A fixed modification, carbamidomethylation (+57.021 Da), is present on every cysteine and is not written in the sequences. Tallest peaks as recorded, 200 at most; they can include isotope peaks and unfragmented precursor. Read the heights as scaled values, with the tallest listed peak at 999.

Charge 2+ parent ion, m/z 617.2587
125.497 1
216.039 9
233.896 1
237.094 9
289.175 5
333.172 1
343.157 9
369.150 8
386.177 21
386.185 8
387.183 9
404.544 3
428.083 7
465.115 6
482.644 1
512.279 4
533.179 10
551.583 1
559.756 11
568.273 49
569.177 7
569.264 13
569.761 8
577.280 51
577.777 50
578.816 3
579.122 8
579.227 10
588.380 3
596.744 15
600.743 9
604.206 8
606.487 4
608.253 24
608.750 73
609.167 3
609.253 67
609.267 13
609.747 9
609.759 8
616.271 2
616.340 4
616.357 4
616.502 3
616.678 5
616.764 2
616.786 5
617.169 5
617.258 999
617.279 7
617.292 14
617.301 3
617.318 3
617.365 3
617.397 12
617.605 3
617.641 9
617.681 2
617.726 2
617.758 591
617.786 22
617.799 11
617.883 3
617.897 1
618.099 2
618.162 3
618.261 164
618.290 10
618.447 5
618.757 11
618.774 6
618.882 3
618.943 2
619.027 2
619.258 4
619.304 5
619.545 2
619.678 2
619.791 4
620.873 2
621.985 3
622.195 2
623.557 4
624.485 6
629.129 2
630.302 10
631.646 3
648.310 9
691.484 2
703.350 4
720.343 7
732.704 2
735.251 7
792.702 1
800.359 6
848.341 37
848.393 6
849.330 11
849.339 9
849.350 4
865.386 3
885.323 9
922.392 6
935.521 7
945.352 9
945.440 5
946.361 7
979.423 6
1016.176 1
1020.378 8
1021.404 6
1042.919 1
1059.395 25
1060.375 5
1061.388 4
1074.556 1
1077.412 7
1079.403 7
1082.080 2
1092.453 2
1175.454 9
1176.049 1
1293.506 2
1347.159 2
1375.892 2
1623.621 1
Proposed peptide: RGGDLMAY[Phospho]DR
Chance of being right: 0.99
Mods: phosphorylation on Y8
Chemical formula: C47H77N16O19PS
Theoretical neutral mass: 1232.5009 Da
Matched intensity: 51%
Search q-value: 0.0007
Species: Homo sapiens
Specificity: one end was not made by the enzyme
Peak labels:
m/z 533.18: y3 +Y[Phospho]DR
m/z 604.21: y4 +A
m/z 735.25: y5 +M
m/z 848.34: y6 +L
m/z 1020.38: y8 +GD
m/z 1077.41: y9 +G
m/z 386.18: b4
m/z 630.30: b6 +LM
m/z 1059.40: b9 +AY[Phospho]D
m/z 945.35: y7-H2O
m/z 1060.38: y9-NH3
m/z 369.15: b4-NH3
m/z 568.27: precursor-H3PO4++
m/z 608.25: precursor-H2O++
m/z 608.75: precursor-NH3++
m/z 617.26: precursor++
m/z 216.04: Y(ph) immonium
m/z 387.18: b4 iso1
m/z 609.25: precursor-NH3++ iso1
m/z 609.76: precursor-NH3++ iso2
m/z 849.34: y6 iso1
m/z 946.36: y7-H2O iso1

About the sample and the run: Species: Homo sapiens. Recorded for this sample: strain: HEK293T; material: cell lysate; extract: TiO2 phosphopeptide enrichment. Peptides were produced with trypsin as the protease.